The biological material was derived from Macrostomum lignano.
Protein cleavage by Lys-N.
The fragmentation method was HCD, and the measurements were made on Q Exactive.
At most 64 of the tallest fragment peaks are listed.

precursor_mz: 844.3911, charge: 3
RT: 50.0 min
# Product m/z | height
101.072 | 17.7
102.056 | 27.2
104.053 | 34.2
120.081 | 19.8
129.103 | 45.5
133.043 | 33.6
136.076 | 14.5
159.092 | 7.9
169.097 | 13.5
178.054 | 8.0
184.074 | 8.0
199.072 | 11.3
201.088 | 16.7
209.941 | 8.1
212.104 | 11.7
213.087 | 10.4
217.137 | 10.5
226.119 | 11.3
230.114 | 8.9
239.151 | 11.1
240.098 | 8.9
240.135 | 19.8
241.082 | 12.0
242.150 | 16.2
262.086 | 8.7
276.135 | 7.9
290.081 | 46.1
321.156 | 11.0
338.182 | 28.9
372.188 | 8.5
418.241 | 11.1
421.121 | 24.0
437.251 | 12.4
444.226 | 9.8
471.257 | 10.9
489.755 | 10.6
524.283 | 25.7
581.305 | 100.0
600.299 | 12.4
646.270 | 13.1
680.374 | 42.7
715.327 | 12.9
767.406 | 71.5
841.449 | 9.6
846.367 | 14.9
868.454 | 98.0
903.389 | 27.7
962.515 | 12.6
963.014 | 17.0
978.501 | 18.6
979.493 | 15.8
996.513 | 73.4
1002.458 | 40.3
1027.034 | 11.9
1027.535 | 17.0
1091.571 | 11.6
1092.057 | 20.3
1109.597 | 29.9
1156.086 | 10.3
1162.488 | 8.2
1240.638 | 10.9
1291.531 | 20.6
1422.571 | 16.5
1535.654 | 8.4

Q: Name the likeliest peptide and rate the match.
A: KQDVEDMGVC(+57.02)EMLQTSVGSVRY (almost certain, 99%)

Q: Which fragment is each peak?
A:
101.072 → imm. Q
102.056 → imm. E
104.053 → imm. M
133.043 → imm. C(cam)
136.076 → imm. Y
212.104 → internal QT-H2O
230.114 → internal QT
239.151 → b2-H2O+
240.135 → b2-NH3+
242.150 → internal LQ
262.086 → internal C(+57.02)E-CO
290.081 → internal C(+57.02)E
321.156 → y2-NH3+
338.182 → y2+
372.188 → b3+
421.121 → internal C(+57.02)EM
437.251 → y3+
471.257 → b4+
489.755 → y9-H2O++
524.283 → y4+
581.305 → y5+
600.299 → b5+
646.270 → b11++
680.374 → y6+
715.327 → b6+
767.406 → y7+
846.367 → b7+
868.454 → y8+
903.389 → b8+
978.501 → y9-H2O+
979.493 → y9-NH3+
996.513 → y9+
1002.458 → b9+
1109.597 → y10+
1162.488 → b10+
1240.638 → y11+
1291.531 → b11+
1422.571 → b12+
1535.654 → b13+

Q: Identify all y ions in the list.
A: y2, y3, y4, y5, y6, y7, y8, y9, y10 and y11.